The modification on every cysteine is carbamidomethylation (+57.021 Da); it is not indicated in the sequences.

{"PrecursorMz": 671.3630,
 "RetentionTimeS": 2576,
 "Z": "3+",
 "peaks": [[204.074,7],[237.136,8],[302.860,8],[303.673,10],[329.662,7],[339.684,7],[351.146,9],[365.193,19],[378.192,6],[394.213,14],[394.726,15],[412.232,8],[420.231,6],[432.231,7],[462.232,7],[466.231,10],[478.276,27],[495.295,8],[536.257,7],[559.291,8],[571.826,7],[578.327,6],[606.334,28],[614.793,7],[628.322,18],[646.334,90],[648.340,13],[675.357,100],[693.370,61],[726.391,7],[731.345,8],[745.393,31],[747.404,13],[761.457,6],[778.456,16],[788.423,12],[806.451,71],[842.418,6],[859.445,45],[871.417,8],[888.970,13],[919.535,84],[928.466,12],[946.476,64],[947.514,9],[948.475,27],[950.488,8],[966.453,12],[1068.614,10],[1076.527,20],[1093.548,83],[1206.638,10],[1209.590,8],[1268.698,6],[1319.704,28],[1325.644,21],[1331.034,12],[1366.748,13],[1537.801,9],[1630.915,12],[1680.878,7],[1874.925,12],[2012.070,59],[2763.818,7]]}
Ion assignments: 412.23: y3 +QHK, 559.29: y4 +F, 646.33: y5 +S, 745.39: y6 +V, 859.45: y7 +N, 946.48: y8 +S, 1093.55: y9 +F, 1206.64: y10 +L, 1319.70: y11 +L, 237.14: b2 +HV, 365.19: b4 +GA, 478.28: b5 +I, 606.33: b6 +Q, 303.67: b6 2+, 693.37: b7 +S, 806.45: b8 +L, 919.54: b9 +L, 1366.75: b13, 628.32: y5-H2O, 842.42: y7-NH3, 928.47: y8-H2O, 1076.53: y9-NH3, 675.36: b7-H2O, 394.73: b8-H2O 2+, 778.46: a8, 2012.07: precursor, 462.23: int(LFSN)
Candidate sequences:
  HVGAIQSLLFSNVSFQHK - 99%
Mods: none; Elemental formula: C92H142N26O25; Error: +1.6 ppm; Bond coverage: 13 of 17; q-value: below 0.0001; Observed mass: 2011.067 Da; Order not fixed by the main ion series: H1-V2, G3-A4, Q16-K18

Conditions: Sample organism: Flavobacterium johnsoniae. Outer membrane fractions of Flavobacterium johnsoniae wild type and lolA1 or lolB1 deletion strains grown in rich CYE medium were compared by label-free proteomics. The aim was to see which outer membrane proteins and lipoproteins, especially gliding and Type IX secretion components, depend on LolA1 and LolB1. Cleaved with trypsin. Spectra from timsTOF Pro.